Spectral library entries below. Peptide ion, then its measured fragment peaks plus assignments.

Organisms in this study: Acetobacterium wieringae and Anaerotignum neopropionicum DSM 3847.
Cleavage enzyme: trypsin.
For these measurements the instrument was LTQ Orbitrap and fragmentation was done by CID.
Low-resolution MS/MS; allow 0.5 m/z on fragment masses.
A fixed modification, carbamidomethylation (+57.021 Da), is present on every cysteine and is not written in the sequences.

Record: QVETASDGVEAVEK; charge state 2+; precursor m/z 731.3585
227.97 ... 10, 258.22 ... 20,
276.21 ... 24 = y2, 357.11 ... 24,
375.17 ... 24 = y3, 423.23 ... 54,
428.17 ... 10, 440.96 ... 28,
445.90 ... 13, 446.53 ... 32,
494.12 ... 111 = y10-H2O++ or y10-NH3++, 511.31 ... 32 = b5-H2O,
512.19 ... 31, 529.33 ... 19,
544.48 ... 16, 575.35 ... 75 = y5,
594.65 ... 11, 598.11 ... 10,
599.22 ... 26 = b6-NH3, 599.88 ... 11,
658.48 ... 12, 674.39 ... 18,
695.90 ... 14, 704.73 ... 26,
713.35 ... 184 = y7-H2O or b7-H2O, 714.07 ... 102,
722.51 ... 999 = p-H2O++, 723.69 ... 13,
771.07 ... 17, 841.44 ... 13,
846.46 ... 106 = y8, 869.36 ... 29 = b9-H2O,
870.29 ... 29, 887.33 ... 23 = b9,
933.41 ... 268 = y9, 998.17 ... 15,
999.34 ... 15, 1004.46 ... 79 = y10,
1016.31 ... 21 = b10, 1069.20 ... 10,
1070.07 ... 16, 1087.30 ... 14,
1105.48 ... 77 = y11, 1151.26 ... 10,
1168.47 ... 30 = b12-H2O, 1169.32 ... 18 = b12-H2O iso1,
1186.68 ... 15, 1216.51 ... 14,
1234.51 ... 119 = y12, 1315.45 ... 14
Confidence: confident

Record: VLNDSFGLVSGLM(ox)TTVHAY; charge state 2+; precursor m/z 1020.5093
332.22 ... 22, 390.22 ... 33 = y3,
489.41 ... 30, 569.12 ... 39,
590.43 ... 23, 640.77 ... 50,
659.48 ... 30, 676.22 ... 44 = b6,
691.26 ... 131 = y6, 697.69 ... 38,
716.05 ... 52, 730.10 ... 30,
733.58 ... 36, 785.33 ... 26,
801.34 ... 46, 811.20 ... 39,
815.46 ... 41, 819.97 ... 47,
824.06 ... 24, 827.22 ... 30,
828.33 ... 59 = b8-H2O, 829.52 ... 62,
830.95 ... 50, 832.45 ... 76,
838.40 ... 187 = y7, 846.46 ... 194 = b8,
853.92 ... 73, 857.07 ... 33,
873.35 ... 24, 889.30 ... 41,
894.44 ... 57, 900.72 ... 35,
905.55 ... 88 = y17-H2O++, 909.41 ... 55,
910.54 ... 55, 912.27 ... 60,
914.34 ... 125 = y17++, 915.23 ... 71,
920.86 ... 63, 927.33 ... 77 = b9-H2O,
928.34 ... 282 = b9-NH3, 929.83 ... 149 = b18++,
931.14 ... 28, 934.25 ... 24,
944.56 ... 67, 945.43 ... 276 = b9,
946.44 ... 37 = b9 iso1, 951.36 ... 58 = y8,
951.99 ... 27, 953.70 ... 26,
955.21 ... 26, 956.36 ... 31,
958.58 ... 42, 971.89 ... 40,
980.70 ... 56, 986.48 ... 41,
988.41 ... 80, 989.77 ... 26,
990.64 ... 42, 993.96 ... 39,
995.87 ... 35, 997.42 ... 51,
1002.23 ... 114, 1002.89 ... 206,
1008.36 ... 600 = y9, 1009.11 ... 100,
1031.91 ... 29, 1072.52 ... 23 = b11-NH3,
1077.40 ... 101 = y10-H2O, 1087.87 ... 44,
1089.60 ... 78 = b11, 1095.49 ... 999 = y10,
1096.43 ... 167 = y10 iso1, 1130.68 ... 25,
1176.52 ... 45 = y11-H2O, 1185.61 ... 42 = b12-NH3,
1194.41 ... 379 = y11, 1195.51 ... 54 = y11 iso1,
1202.46 ... 109 = b12, 1204.27 ... 23,
1305.42 ... 23, 1307.64 ... 116 = y12,
1315.04 ... 27, 1331.67 ... 54 = b13-H2O,
1349.32 ... 25, 1364.50 ... 358 = y13,
1365.55 ... 68 = y13 iso1, 1421.00 ... 25,
1432.74 ... 56 = b14-H2O, 1450.41 ... 74,
1511.58 ... 88 = y14, 1533.46 ... 34,
1534.82 ... 24 = b15-NH3, 1551.62 ... 48 = b15,
1599.03 ... 25, 1614.72 ... 26,
1632.87 ... 43 = b16-H2O, 1649.93 ... 44,
1650.74 ... 56 = b16, 1713.92 ... 30
Confidence: confident

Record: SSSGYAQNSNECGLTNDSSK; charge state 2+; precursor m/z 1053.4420
321.27 ... 48 = y3, 436.32 ... 106 = y4,
446.23 ... 66, 517.28 ... 103,
533.27 ... 36 = y5-NH3, 535.25 ... 48 = b6-H2O,
550.37 ... 260 = y5, 553.13 ... 63 = b6,
633.31 ... 63 = y6-H2O, 634.22 ... 59,
645.34 ... 48, 646.42 ... 45,
651.25 ... 781 = y6, 663.39 ... 93 = b7-H2O,
681.32 ... 80 = b7, 741.14 ... 38,
759.63 ... 53, 764.36 ... 88 = y7,
768.47 ... 46, 777.29 ... 99 = b8-H2O or y14++,
778.34 ... 70, 795.36 ... 120 = b8,
803.67 ... 35, 804.38 ... 44,
812.88 ... 124 = y15++, 821.35 ... 428 = y8,
847.30 ... 46, 864.19 ... 47 = b9-H2O,
865.23 ... 68 = b9-NH3, 882.40 ... 54 = b9,
894.45 ... 71 = y16++, 905.79 ... 38,
914.19 ... 134, 922.89 ... 198 = y17++,
948.79 ... 95, 957.27 ... 177,
958.02 ... 145, 961.47 ... 42,
962.29 ... 40, 963.37 ... 82 = y9-H2O,
964.41 ... 111 = y9-NH3, 966.38 ... 404 = y18++,
979.08 ... 105, 981.47 ... 763 = y9,
996.21 ... 112 = b10, 1001.60 ... 45,
1009.09 ... 66, 1017.94 ... 61,
1018.55 ... 103, 1026.45 ... 128,
1027.27 ... 242, 1035.10 ... 71,
1035.89 ... 999, 1072.29 ... 42,
1091.55 ... 57, 1092.56 ... 79 = y10-H2O,
1107.49 ... 62 = b11-H2O, 1108.35 ... 113 = b11-NH3,
1110.50 ... 326 = y10, 1125.33 ... 173 = b11,
1224.50 ... 342 = y11, 1267.33 ... 43 = b12-H2O,
1268.35 ... 72 = b12-NH3, 1284.99 ... 41,
1285.67 ... 59, 1293.47 ... 84 = y12-H2O,
1294.59 ... 38, 1310.81 ... 64,
1311.49 ... 516 = y12, 1402.49 ... 61,
1407.45 ... 77 = y13-H2O, 1408.54 ... 143 = y13-NH3,
1419.54 ... 116, 1420.40 ... 65,
1421.58 ... 87, 1425.55 ... 990 = y13,
1436.62 ... 36, 1437.43 ... 206 = b14-H2O,
1438.46 ... 129 = b14-H2O iso1, 1455.38 ... 248 = b14,
1518.42 ... 45, 1519.67 ... 74,
1521.51 ... 46, 1535.73 ... 80 = y14-H2O,
1536.61 ... 267 = y14-NH3, 1538.50 ... 87 = b15-H2O,
1539.52 ... 43, 1553.59 ... 214 = y14,
1556.50 ... 119 = b15, 1607.21 ... 125,
1624.71 ... 591 = y15, 1652.33 ... 39,
1653.24 ... 62, 1670.34 ... 98,
1767.69 ... 41 = b17-H2O, 1768.53 ... 54 = b17-NH3,
1785.41 ... 204 = b17, 1786.27 ... 43 = b17 iso1,
1872.29 ... 67, 1941.88 ... 52 = b19-H2O
Confidence: confident

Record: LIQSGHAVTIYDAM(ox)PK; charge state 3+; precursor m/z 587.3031
227.13 ... 66, 244.07 ... 48 = y2,
272.18 ... 227, 273.25 ... 104,
300.01 ... 61, 370.73 ... 184 = y6++,
371.36 ... 77, 381.18 ... 71,
389.98 ... 90, 399.07 ... 82,
401.37 ... 138, 402.36 ... 49,
403.69 ... 64, 427.38 ... 53,
440.25 ... 47, 445.56 ... 113,
454.23 ... 143 = b9++, 458.34 ... 171,
459.36 ... 135, 462.36 ... 204 = y4,
463.37 ... 46 = y4 iso1, 468.22 ... 140,
477.85 ... 53 = y8++, 481.27 ... 48 = b5-H2O,
485.47 ... 50, 487.66 ... 42,
488.47 ... 63, 494.30 ... 49,
495.36 ... 41, 496.99 ... 155,
498.24 ... 77, 499.33 ... 76,
501.81 ... 250 = b10-H2O++, 502.51 ... 55,
510.76 ... 240 = b10++, 511.60 ... 111,
526.93 ... 42, 528.16 ... 50,
545.42 ... 137, 546.40 ... 96,
551.84 ... 98, 552.91 ... 46,
554.67 ... 43, 560.72 ... 51,
563.07 ... 63, 570.04 ... 197,
576.34 ... 155, 577.51 ... 671 = y5,
578.63 ... 256 = y5 iso1, 579.75 ... 44,
627.37 ... 44, 628.47 ... 47,
650.02 ... 121 = b12++, 660.01 ... 46,
674.38 ... 187, 675.43 ... 252,
676.45 ... 66, 685.41 ... 64 = b13++,
689.47 ... 184, 690.37 ... 46,
697.10 ... 52, 703.41 ... 133 = y13++,
704.08 ... 48, 740.31 ... 911 = y6,
741.40 ... 230 = y6 iso1, 750.06 ... 90 = b14-H2O++,
758.76 ... 692 = b14++, 759.42 ... 254,
767.36 ... 999 = y14++, 767.98 ... 541,
771.51 ... 67, 772.58 ... 78,
773.45 ... 190, 774.54 ... 366,
775.61 ... 96, 806.37 ... 174 = b8,
807.43 ... 62, 818.42 ... 70,
853.28 ... 151 = y7, 854.41 ... 54 = y7 iso1,
872.56 ... 55, 873.45 ... 110,
874.55 ... 44, 882.64 ... 54,
883.43 ... 51, 889.43 ... 118,
900.28 ... 79, 901.40 ... 196,
907.47 ... 178 = b9, 908.52 ... 82 = b9 iso1,
932.47 ... 55, 954.39 ... 165 = y8,
955.53 ... 71 = y8 iso1, 972.58 ... 45,
986.49 ... 42, 989.59 ... 320,
990.63 ... 87, 1002.60 ... 43,
1020.48 ... 207 = b10, 1021.60 ... 65 = b10 iso1
Confidence: fairly confident